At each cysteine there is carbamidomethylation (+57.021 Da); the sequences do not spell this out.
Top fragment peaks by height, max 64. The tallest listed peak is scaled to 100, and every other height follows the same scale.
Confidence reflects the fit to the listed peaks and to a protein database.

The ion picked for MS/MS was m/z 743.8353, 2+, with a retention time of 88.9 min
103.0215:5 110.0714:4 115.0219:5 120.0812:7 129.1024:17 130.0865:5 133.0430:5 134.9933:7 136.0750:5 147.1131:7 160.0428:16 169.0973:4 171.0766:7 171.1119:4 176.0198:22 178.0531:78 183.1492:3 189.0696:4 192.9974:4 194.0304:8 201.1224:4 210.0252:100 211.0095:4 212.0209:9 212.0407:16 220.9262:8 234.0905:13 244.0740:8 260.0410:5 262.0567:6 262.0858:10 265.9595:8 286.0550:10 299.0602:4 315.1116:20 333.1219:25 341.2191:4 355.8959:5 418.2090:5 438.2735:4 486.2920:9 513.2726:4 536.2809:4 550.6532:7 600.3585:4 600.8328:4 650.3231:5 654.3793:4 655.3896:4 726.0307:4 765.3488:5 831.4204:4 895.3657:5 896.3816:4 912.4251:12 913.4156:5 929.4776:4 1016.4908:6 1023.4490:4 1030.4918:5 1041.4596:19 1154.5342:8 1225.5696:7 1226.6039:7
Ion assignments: 120.0812 = immonium F | 129.1024 = y1-H2O | 130.0865 = y1-NH3 | 133.0430 = a1 | 147.1131 = y1 | 234.0905 = a2 | 244.0740 = b2-H2O | 262.0858 = b2 | 315.1116 = b3-H2O | 333.1219 = b3 | 536.2809 = y4 | 650.3231 = y5 | 765.3488 = y6 | 912.4251 = y7 | 1023.4490 = y8-H2O | 1041.4596 = y8 | 1154.5342 = y9 | 1225.5696 = y10
Leading candidate: CTAIEFDNNQFK - 0.99
PTMs: only the fixed ones
Elemental formula: C64H95N17O22S
Monoisotopic mass: 1485.6558 Da
Matched intensity: 29%
Organism: Drosophila melanogaster
Stretches of unproven order: C1-T2, N9-F11

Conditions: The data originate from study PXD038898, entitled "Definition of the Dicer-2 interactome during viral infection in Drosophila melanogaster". The sample is from Drosophila melanogaster. Whole flies lysed, anti-GFP immunoprecipitation (uMACS), methanol/ammonium acetate precipitation, reduction-alkylation, trypsin digestion; nanoLC C18 reversed-phase, Q Exactive Plus, positive mode DDA, HCD; spectral counting. Protein cleavage by trypsin.